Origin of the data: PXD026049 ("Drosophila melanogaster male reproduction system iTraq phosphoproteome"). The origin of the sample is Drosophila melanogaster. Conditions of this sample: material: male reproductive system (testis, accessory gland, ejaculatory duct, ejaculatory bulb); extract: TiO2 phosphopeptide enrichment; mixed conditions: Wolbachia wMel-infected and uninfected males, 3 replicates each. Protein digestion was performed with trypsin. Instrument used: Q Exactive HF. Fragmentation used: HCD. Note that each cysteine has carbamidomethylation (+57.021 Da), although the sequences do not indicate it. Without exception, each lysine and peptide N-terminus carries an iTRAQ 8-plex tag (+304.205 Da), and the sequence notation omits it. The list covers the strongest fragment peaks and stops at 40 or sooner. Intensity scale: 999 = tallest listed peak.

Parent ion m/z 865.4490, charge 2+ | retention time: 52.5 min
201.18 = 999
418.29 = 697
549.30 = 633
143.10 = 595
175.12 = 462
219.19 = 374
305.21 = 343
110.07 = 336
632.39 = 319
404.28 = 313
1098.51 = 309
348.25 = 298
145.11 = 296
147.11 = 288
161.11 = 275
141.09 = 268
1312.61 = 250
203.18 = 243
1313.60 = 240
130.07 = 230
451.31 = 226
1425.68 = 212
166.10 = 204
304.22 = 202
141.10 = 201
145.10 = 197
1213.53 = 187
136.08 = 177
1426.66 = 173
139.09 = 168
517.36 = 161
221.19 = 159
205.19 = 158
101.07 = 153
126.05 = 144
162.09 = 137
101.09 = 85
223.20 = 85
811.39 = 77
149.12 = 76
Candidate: LVDGTEFDSSLSR (confidence 99%)
Modified residues: only the fixed ones; Molecular formula: C67[13C]7H120N19[15N]O27; Precursor mass error: -0.1 ppm; Share of listed intensity explained: 28%; Cleavages seen: 6 of 12; Source protein: FK506-binding protein 59 (Fkbp59, Q9VL78); Residues: 43-55; Species: Drosophila melanogaster; Order taken from the database: G4-E6, F7-D8, S9-S12
What each peak is:
201.18 = 999 n/a
418.29 = 697 b1
549.30 = 633 y5
143.10 = 595 n/a
175.12 = 462 y1
219.19 = 374 n/a
305.21 = 343 n/a
110.07 = 336 n/a
632.39 = 319 b3
404.28 = 313 n/a
1098.51 = 309 y10
348.25 = 298 n/a
145.11 = 296 n/a
147.11 = 288 n/a
161.11 = 275 n/a
141.09 = 268 n/a
1312.61 = 250 y12
203.18 = 243 n/a
1313.60 = 240 n/a
130.07 = 230 n/a
451.31 = 226 n/a
1425.68 = 212 n/a
166.10 = 204 n/a
304.22 = 202 n/a
141.10 = 201 n/a
145.10 = 197 n/a
1213.53 = 187 y11
136.08 = 177 n/a
1426.66 = 173 n/a
139.09 = 168 n/a
517.36 = 161 b2
221.19 = 159 n/a
205.19 = 158 n/a
101.07 = 153 n/a
126.05 = 144 n/a
162.09 = 137 n/a
101.09 = 85 n/a
223.20 = 85 n/a
811.39 = 77 y7
149.12 = 76 n/a